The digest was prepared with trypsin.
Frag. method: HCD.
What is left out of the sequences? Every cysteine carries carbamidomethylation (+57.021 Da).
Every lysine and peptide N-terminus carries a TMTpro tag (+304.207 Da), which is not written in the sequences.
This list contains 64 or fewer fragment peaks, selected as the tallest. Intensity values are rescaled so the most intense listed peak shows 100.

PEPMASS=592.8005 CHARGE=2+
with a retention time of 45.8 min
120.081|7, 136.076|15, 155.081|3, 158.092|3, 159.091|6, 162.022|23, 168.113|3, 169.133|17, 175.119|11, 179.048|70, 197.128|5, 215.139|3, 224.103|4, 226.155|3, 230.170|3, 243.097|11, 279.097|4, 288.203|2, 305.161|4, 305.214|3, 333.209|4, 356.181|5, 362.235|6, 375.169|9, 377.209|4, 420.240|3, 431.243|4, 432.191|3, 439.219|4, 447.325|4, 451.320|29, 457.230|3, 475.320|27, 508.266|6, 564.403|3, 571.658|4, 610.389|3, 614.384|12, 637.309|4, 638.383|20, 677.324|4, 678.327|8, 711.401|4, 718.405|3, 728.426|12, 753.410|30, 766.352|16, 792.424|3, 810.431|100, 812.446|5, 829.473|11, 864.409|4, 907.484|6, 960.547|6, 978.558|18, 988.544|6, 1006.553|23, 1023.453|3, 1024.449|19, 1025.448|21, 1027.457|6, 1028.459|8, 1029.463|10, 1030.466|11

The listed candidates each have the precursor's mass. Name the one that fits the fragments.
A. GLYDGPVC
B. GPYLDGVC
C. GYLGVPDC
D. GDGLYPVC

Answer: A
Match counts for b and y ions: 10 for A, 4 for B, 4 for C and 6 for D.

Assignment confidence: very high
What each peak is: 810.431 [b5] | 179.048 [y1] | 753.410 [b4] | 475.320 [b2] | 1006.553 [b7] | 638.383 [b3] | 978.558 [a7] | 169.133 [int PV-CO] | 136.076 [immonium Y] | 375.169 [y3] | 362.235 [b1] | 988.544 [b7-H2O] | 907.484 [b6] | 197.128 [int PV] | 447.325 [a2] | 279.097 [int YD] | 155.081 [int GP] | 610.389 [a3] | 305.214 [tag ion] | 792.424 [b5-H2O] | 432.191 [y4]